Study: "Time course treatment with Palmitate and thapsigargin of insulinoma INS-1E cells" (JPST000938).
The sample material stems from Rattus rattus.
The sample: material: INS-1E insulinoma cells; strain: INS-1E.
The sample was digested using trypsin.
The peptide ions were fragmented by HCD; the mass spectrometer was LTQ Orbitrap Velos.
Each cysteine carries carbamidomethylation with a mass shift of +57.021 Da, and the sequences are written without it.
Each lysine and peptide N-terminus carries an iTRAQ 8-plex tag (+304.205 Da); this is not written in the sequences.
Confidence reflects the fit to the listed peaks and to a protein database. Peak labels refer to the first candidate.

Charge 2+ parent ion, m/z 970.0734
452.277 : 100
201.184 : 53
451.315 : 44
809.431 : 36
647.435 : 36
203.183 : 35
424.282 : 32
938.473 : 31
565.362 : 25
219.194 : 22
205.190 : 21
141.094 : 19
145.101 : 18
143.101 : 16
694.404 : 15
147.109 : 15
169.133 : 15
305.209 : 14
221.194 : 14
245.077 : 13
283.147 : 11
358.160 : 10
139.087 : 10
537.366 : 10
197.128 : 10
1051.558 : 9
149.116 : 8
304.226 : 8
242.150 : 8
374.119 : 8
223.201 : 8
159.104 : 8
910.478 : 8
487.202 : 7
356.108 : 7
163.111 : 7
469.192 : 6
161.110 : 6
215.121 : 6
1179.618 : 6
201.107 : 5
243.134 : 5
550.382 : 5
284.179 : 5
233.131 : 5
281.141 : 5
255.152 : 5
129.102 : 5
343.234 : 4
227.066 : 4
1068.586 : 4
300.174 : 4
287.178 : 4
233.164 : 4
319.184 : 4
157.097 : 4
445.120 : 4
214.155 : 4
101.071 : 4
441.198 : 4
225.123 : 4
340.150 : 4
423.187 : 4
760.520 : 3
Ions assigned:
- y1 +K, 451.315
- y2 +V, 550.382
- y3 +P, 647.435
- y4 +I, 760.520
- b1 +F, 452.277
- b2 +I, 565.362
- b3 +E, 694.404
- b4 +D, 809.431
- b5 +E, 938.473
- b6 +L, 1051.558
- b7 +Q, 1179.618
- a1, 424.282
- a2, 537.366
- a5, 910.478
- internal PV-CO, 169.133
- internal PV, 197.128
- internal LQ-CO, 214.155
- internal IE-H2O, 225.123
- internal ED-H2O, 227.066
- internal LQ, 242.150
- internal IE, 243.134
- internal ED, 245.077
- internal IED-H2O, 340.150
- internal EDE-H2O, 356.108
- internal IED, 358.160
- internal EDE, 374.119
- internal IEDE, 487.202
- immonium Q, 101.071
- whole tag, 305.209
Match: FIEDELQIPVK (secure, 99%)
Theoretical neutral mass: 1938.1287 Da; Mass error: +1.8 ppm; Share of listed intensity explained: 57%; Bonds covered: 10 of 10; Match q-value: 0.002